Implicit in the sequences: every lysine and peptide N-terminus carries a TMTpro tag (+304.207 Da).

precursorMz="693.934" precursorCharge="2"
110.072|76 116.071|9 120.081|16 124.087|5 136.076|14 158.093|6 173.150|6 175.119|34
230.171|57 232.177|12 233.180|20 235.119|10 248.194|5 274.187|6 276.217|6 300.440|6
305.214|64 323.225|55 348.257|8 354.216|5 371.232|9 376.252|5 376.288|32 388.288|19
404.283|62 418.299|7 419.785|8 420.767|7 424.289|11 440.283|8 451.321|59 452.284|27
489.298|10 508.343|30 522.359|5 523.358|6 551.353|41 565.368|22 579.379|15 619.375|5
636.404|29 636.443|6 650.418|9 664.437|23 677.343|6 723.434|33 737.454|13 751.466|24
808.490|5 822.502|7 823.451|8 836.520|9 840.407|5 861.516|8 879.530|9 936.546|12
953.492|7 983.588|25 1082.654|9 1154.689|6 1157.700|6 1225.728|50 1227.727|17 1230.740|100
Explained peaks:
ion	m/z
immonium F	120.081
intact tag	305.214
a1	376.288
b1	404.283
y1	451.321
y2	508.343
a2	523.358
b2	551.353
y3-NH3	619.375
y3	636.404
a3	636.443
b3	664.437
y4	723.434
b4	751.466
y5	836.520
b5-H2O	861.516
b5	879.530
b6	936.546
y6	983.588
What it could be:
* VFLSQGK (prob. 0.99)
Modified residues: only the fixed ones
Calculated monoisotopic mass: 1385.8528 Da
Share of listed intensity explained: 40%
Backbone bonds with an ion: 6 of 6
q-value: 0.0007
Order taken from the database: none

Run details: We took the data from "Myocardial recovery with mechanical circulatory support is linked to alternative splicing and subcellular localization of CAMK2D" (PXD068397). The material is from Homo sapiens. Heart tissue reduced/alkylated (TCEP, chloroacetamide), SP3 Lys-C/trypsin digestion, TiO2 then Fe-NTA phosphopeptide enrichment, TMTpro labelling, high-pH reversed-phase fractionation into 12 fractions, nanoLC C18 on Q Exactive HF-X, DDA top15 HCD. The proteins underwent trypsin digestion. Instrument = Q Exactive HF-X. Charge deconvolution was applied to those fragments whose charge was readable.